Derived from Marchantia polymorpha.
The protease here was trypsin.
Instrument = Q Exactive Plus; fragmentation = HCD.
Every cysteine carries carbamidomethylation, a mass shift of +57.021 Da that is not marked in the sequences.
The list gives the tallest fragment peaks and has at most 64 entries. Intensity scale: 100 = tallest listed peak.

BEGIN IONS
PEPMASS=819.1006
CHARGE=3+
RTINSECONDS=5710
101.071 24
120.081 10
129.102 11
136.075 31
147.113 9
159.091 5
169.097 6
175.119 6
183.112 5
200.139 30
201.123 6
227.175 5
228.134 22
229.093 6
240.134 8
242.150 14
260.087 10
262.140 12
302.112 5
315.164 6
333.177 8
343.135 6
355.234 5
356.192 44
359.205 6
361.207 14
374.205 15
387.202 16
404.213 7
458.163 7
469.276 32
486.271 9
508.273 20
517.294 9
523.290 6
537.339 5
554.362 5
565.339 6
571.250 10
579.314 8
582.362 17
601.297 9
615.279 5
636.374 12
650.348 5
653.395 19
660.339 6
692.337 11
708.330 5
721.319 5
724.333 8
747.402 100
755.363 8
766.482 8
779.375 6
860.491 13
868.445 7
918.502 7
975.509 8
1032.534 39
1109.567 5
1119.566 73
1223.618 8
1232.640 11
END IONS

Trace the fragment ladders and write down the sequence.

From precursor m/z 819.1006 and charge 3+, the neutral mass comes to 2454.280 Da.

Reading the y ions from the C-terminus, with water plus a proton (19.018) as the start:
y1 147.113: +128.095 = K
y2 262.140: +115.027 = D
y3 361.207: +99.067 = V
y4 508.273: +147.066 = F
y5 579.314: +71.041 = A
y6 650.348: +71.034 = A
y7 747.402: +97.054 = P
y8 860.491: +113.089 = L/I
y9 975.509: +115.018 = D
y10 1032.534: +57.025 = G
y11 1119.566: +87.032 = S
y12 1232.640: +113.074 = L/I
Delta (MH+ - last y): 1222.65 = an unresolved gap

b ions read from the N-terminal end; the starting point is a proton (1.007):
b2 228.134: +227.127 = a gap that fits A + R, or L/I + N, or Q + V (order open)
b3 356.192: +128.058 = Q
b4 469.276: +113.084 = L/I
b5 582.362: +113.086 = L/I
b6 653.395: +71.033 = A
b7 766.482: +113.087 = L/I

From b 766.482, y 1232.640 and the neutral mass: 457.17 = an unresolved gap

The steps fix [227.127 Da]QLLAL[457.17 Da]LSGDLPAAFVDK, where a mass stands for residues that they leave open. Any L could be I.

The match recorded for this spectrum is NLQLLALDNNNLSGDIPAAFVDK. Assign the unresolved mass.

227.127 = NL (calculated 227.127)
457.17 = DNNN (calculated 457.156)
Calculated mass 2454.275 Da; observed 2454.280 Da.

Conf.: 99%
Annotated peaks:
747.40,y7
1119.57,y11
356.19,b3
1032.53,y10
469.28,b4
200.14,a2
101.07,imm(Q)
228.13,b2
508.27,y4
653.40,b6
582.36,b5
387.20,internal PAAF
374.21,y7^2
242.15,internal LQ
361.21,y3
860.49,y8
262.14,y2
636.37,b6-NH3
1232.64,y12
129.10,y1-H2O
120.08,imm(F)
260.09,internal SGD
486.27,internal PAAFV
147.11,y1
601.30,internal PAAFVD
579.31,y5
240.13,internal PAA
766.48,b7
975.51,y9
458.16,internal DNNN
315.16,internal NLS
229.09,internal NN
169.10,internal PA
343.14,internal NNN
565.34,b5-NH3
201.12,internal LS
779.38,y15-NH3^2
183.11,internal LS-H2O
554.36,a5
355.23,internal LQL
650.35,y6
227.18,internal LL